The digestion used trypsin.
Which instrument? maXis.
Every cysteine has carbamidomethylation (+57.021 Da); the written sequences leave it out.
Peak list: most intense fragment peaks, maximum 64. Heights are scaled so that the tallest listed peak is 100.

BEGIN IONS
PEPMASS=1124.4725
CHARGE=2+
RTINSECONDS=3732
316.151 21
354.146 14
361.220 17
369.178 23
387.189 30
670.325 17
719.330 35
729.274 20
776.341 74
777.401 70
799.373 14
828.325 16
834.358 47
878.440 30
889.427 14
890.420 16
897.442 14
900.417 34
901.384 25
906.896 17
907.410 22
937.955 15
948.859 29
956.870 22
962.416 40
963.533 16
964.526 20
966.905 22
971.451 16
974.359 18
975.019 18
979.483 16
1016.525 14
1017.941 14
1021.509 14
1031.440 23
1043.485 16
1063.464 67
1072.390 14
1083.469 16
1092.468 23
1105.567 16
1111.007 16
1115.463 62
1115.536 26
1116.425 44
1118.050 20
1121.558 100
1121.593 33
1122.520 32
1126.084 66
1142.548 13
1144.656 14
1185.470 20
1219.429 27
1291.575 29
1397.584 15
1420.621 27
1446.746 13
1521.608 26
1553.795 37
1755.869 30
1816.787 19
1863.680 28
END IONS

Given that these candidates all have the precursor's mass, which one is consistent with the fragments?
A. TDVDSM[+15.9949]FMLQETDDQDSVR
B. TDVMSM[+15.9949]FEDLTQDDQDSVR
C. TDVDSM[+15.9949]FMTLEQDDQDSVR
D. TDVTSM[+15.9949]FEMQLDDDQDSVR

Option: B; peptide: TDVMSM[+15.9949]FEDLTQDDQDSVR. Matched fragment ions of the b and y series: 5 for A, 13 for B, 6 for C and 5 for D.

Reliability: fairly confident, 95%
Alternatives: TDVM[+15.9949]SMFEDLTQDDQDSVR (doubtful, 5%)
Fragment matches for the leading candidate: 361.220 -> y3+; 719.330 -> y6+; 834.358 -> y7+; 962.416 -> y8+; 1063.464 -> y9+; 1291.575 -> y11+; 1420.621 -> y12+; 901.384 -> y15++; 966.905 -> y16++; 316.151 -> b3+; 828.325 -> b7+; 1072.390 -> b9+; 1185.470 -> b10+; 1397.584 -> b12-NH3+; 1092.468 -> parent-CH4SO++; 1115.463 -> parent-H2O++